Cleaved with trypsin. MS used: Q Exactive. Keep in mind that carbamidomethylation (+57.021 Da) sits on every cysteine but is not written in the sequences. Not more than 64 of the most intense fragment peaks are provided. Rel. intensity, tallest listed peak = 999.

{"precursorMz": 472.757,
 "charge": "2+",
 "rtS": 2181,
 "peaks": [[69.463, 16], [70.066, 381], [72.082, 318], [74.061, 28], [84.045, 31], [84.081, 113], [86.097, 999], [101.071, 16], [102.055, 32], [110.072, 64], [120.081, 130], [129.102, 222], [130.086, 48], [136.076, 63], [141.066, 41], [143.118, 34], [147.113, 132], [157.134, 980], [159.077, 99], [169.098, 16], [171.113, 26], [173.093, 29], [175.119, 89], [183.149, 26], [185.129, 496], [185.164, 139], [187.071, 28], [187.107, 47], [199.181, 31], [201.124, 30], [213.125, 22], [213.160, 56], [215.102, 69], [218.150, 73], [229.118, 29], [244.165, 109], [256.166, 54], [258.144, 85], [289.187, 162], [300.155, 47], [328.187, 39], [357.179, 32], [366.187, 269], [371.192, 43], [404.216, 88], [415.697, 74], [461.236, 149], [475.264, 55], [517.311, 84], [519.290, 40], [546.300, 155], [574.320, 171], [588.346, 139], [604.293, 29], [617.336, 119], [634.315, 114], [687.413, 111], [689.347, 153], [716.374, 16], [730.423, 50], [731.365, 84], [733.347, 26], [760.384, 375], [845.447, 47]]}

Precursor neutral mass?
From (m/z − 1.00728) × 2 we get 943.499 Da.

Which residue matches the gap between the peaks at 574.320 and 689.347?
Spacing 115.027 -> aspartate (D), residue mass 115.027.

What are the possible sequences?
ALADLGDAAK (secure, 99%)

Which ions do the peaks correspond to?
84.081 (Imm-K-NH3) | 86.097 (Imm-L/I) | 129.102 (y1-H2O) | 130.086 (y1-NH3) | 143.118 (int. LG-CO) | 147.113 (y1) | 157.134 (a2) | 159.077 (int. AD-CO) | 171.113 (int. LG) | 185.129 (b2) | 187.071 (int. AD) | 201.124 (y2-NH3) | 218.150 (y2) | 229.118 (int. DL) | 256.166 (b3) | 289.187 (y3) | 300.155 (int. LAD) | 357.179 (int. ADLG) | 371.192 (b4) | 404.216 (y4) | 461.236 (y5) | 574.320 (y6) | 689.347 (y7) | 760.384 (y8)

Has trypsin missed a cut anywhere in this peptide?
Zero missed sites.

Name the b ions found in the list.
b2, b3 and b4.

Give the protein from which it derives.
Tetratricopeptide repeat protein (F7D13_02855, A0ABX6EDX8, Methylocystis rosea), residues 163 to 172; number of other genes with the same peptide: 1.

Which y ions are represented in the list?
y1, y2, y3, y4, y5, y6, y7 and y8.